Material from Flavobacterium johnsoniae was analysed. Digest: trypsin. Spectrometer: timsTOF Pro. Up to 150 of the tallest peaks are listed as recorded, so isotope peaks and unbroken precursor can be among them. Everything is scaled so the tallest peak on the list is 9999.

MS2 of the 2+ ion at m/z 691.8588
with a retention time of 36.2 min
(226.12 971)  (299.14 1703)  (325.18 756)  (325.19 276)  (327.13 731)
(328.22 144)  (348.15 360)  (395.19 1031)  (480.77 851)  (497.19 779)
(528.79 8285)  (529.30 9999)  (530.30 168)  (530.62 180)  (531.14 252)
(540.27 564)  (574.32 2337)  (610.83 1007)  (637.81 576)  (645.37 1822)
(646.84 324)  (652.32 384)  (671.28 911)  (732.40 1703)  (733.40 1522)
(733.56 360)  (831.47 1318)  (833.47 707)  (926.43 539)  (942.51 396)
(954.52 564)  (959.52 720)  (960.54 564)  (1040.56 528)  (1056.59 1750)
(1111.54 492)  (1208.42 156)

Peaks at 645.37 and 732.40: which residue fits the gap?
Between the peaks lies a gap of 87.03, matching serine (S), for which the residue mass is 87.03.

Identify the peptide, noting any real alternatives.
YYPQVSAAQTVR
Probability correct: 99%

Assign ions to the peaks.
mz,ion
574.32,y5
645.37,y6
732.40,y7
831.47,y8
959.52,y9
1056.59,y10
528.79,y10^2
327.13,b2
942.51,y9-NH3
299.14,a2
226.12,internal PQ
325.19,internal PQV
733.40,y7 M+1

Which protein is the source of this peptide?
asparagine synthase (glutamine-hydrolyzing) (BKM63_12305, A0A1J7BRJ1), residues 493 to 504; number of other genes with the same peptide: 1.